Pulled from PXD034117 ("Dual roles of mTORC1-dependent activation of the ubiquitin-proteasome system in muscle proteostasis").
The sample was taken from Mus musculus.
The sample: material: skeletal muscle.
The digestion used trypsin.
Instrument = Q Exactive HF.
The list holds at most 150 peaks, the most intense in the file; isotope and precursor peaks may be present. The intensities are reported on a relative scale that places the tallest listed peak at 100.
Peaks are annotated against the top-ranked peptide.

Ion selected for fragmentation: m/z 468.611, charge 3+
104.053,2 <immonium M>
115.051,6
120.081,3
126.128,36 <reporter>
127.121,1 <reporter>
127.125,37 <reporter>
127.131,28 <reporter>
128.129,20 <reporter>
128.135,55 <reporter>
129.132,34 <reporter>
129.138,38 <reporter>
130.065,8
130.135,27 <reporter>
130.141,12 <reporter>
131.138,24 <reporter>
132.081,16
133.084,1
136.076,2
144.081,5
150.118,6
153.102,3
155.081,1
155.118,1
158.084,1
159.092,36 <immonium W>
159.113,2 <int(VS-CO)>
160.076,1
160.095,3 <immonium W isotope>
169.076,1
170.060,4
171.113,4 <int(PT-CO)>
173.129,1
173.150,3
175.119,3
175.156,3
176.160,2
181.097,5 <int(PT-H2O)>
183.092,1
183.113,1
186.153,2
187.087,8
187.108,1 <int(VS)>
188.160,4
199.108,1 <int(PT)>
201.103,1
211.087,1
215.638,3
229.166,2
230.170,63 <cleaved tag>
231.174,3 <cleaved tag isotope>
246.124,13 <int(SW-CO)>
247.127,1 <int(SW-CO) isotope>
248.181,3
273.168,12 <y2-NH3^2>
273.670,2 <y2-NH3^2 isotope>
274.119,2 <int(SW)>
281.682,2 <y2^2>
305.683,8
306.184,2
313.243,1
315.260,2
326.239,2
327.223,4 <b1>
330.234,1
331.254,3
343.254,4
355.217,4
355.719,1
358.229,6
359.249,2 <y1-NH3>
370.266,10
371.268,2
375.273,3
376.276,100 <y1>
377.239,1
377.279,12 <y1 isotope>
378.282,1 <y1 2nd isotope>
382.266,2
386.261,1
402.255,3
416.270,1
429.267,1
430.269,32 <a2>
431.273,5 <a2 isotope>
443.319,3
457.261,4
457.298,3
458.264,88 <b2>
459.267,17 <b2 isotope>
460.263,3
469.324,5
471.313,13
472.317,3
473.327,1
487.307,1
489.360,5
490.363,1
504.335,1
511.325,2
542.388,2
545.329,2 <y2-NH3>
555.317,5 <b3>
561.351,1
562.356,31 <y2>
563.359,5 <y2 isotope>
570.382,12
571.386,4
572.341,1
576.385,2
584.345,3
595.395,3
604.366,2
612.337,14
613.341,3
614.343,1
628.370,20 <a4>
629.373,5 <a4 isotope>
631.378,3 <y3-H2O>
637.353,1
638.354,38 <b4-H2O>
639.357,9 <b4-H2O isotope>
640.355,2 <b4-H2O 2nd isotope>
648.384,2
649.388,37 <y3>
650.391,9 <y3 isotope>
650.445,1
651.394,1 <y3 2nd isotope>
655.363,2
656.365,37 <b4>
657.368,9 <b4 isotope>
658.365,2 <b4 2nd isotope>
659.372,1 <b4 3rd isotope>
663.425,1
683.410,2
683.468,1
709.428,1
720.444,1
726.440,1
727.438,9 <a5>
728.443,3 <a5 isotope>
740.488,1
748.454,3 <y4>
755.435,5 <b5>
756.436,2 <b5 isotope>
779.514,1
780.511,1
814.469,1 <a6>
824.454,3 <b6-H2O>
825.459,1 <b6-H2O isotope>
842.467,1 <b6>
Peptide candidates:
1. [TMT6plex]-PMPTVSWK[TMT6plex] - 99%
Mods: a TMT 6/10/11-plex tag on the N-terminus and a TMT 6/10/11-plex tag on K8; Matched intensity: 79%; Backbone bonds with an ion: 7 of 7; From protein: Titin (Ttn, A2ASS6); Protein's organism: Mus musculus; Observed mass: 1402.811 Da; Order not shown by the fragments: none